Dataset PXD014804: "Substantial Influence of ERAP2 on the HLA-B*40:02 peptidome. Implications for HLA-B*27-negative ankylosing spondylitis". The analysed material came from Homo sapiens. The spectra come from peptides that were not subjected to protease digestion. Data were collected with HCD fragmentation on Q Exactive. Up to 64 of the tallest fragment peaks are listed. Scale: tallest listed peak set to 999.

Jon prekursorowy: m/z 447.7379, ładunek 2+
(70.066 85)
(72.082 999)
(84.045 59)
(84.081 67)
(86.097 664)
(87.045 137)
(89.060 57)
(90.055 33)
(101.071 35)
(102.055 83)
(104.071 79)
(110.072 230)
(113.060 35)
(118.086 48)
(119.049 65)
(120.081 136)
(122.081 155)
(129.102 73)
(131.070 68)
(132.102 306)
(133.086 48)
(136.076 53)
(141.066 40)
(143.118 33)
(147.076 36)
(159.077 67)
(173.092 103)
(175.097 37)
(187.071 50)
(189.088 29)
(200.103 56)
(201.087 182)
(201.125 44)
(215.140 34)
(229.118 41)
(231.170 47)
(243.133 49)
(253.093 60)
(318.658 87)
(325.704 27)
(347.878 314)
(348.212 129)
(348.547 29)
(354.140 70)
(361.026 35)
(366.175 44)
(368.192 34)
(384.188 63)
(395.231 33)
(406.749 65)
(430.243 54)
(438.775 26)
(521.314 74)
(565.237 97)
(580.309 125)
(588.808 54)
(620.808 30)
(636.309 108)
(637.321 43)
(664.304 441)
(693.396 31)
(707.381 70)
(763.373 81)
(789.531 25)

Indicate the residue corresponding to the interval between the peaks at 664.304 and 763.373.
Between the peaks lies a gap of 99.069, matching valine (V), for which the residue mass is 99.068.

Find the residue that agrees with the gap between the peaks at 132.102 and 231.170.
Taking the difference yields 99.068, in agreement with valine (V), residue mass 99.068.

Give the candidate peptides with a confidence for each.
* SEHPNVVL (85%)
* other (15%)

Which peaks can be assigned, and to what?
V immonium (72.08), L/I immonium (86.10), b6 (664.30), y1 (132.10), H immonium (110.07), a6 (636.31), b5 (565.24), P immonium (70.07), E immonium (102.06), b7 (763.37), b3 (354.14), E-H2O immonium (84.05), y2 (231.17), a2 (189.09)

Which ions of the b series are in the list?
b3, b5, b6 and b7.